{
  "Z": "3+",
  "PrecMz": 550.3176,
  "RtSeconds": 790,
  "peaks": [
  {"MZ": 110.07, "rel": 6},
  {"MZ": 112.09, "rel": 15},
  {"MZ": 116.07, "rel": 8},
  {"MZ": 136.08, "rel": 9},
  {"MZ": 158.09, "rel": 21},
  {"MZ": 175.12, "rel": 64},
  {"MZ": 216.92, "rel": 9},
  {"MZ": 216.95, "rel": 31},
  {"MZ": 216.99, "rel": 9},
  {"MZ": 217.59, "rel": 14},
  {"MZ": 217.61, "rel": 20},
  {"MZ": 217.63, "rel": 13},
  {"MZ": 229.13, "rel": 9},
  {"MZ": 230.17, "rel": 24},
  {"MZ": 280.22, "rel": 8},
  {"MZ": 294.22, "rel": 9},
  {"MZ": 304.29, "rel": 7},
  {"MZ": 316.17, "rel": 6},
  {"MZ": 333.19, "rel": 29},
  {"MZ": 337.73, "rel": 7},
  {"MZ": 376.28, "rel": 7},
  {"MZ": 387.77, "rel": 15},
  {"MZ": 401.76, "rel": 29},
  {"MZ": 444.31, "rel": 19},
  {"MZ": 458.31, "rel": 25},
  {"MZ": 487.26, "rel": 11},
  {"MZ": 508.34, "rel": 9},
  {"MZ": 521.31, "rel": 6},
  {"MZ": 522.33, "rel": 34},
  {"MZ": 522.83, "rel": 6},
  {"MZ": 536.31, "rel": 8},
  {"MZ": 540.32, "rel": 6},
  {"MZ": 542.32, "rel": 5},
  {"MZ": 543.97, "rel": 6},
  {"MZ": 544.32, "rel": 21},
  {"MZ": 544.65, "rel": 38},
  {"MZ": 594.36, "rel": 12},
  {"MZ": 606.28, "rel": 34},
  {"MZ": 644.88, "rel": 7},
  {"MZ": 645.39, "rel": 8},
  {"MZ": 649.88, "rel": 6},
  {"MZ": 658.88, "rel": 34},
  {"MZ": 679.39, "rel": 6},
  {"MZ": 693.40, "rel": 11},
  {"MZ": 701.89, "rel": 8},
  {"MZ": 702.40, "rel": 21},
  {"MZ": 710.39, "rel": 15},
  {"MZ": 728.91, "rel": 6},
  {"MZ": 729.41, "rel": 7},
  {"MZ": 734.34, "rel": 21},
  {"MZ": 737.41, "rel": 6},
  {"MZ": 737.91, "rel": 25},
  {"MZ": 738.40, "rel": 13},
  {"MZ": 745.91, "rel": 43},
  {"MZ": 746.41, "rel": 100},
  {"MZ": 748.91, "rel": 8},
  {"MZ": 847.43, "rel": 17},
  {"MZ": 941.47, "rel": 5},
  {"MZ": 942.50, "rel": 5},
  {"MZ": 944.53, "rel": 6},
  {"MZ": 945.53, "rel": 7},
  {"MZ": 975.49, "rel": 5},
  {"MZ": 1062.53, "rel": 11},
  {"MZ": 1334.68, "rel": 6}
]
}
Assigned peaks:
175.12: y1 +R
333.19: y3 +SA
606.28: y6 +GSE
734.34: y7 +Q
847.43: y8 +L
975.49: y9 +Q
294.22: b1^2 +[+229.1629]-K[+229.1629]
337.73: b2^2 +S
401.76: b3^2 +Q
458.31: b4^2 +L
522.33: b5^2 +Q
594.36: b7^2 +GS
658.88: b8^2 +E
702.40: b9^2 +S
737.91: b10^2 +A
158.09: y1-NH3
229.13: y2-NH3
316.17: y3-NH3
649.88: b8-H2O^2
728.91: b10-H2O^2
544.32: prec-H2O^3
544.65: prec-NH3^3
112.09: imm. R-NH3
230.17: whole tag
729.41: b10-H2O^2 isotope
Leading candidate: [+229.1629]-K[+229.1629]SQLQGSESAR (confidence 99%)
Mods: a TMT 6/10/11-plex tag on the N-terminus and a TMT 6/10/11-plex tag on K1
Elemental formula: C63[13C]8H123N19[15N]2O23
Backbone bonds with an ion: 9 of 10
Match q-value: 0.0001
Neutral mass: 1647.931 Da

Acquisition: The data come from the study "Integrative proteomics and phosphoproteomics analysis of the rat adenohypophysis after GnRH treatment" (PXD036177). Sample organism: Rattus norvegicus. Sample details: material: adenohypophysis; multiplexed conditions: negative control and GnRH (gonadorelin) treated. Proteins were digested with trypsin. Spectra from Q Exactive HF, fragmentation method HCD.